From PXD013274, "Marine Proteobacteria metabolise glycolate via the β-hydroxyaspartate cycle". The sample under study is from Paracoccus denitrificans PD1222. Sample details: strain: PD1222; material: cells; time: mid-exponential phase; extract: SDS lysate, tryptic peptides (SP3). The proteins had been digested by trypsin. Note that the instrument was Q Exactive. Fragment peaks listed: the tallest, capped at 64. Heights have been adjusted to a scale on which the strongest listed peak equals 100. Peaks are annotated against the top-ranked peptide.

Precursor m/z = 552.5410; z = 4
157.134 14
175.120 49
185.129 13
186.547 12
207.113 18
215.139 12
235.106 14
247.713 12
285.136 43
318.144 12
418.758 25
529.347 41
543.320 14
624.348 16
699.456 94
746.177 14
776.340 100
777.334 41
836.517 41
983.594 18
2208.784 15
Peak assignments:
b7	776.340
y7	699.456
y1	175.120
b2	285.136
y5	529.347
y8	836.517
y8^2+	418.758
int(AY-28)	207.113
y9	983.594
y11^2+	624.348
int(AL-28)	157.134
int(AY)	235.106
int(AL)	185.129
Plausible peptides: {"FHDTFGALAYTFHGIAIGLR": "90%"}
Formula: C105H151N27O26
Monoisotopic mass: 2206.1324 Da
Share of listed intensity explained: 79%
Bonds covered: 8 of 19
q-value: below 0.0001
From protein: O-acetylhomoserine sulfhydrolase (Pden_1933, A1B3D2)
Residues: 250-269
Species: Paracoccus denitrificans
Residues whose order the peaks leave open: F1-H2, D3-A7, L8-A9, Y10-T11, G14-I15, A16-L19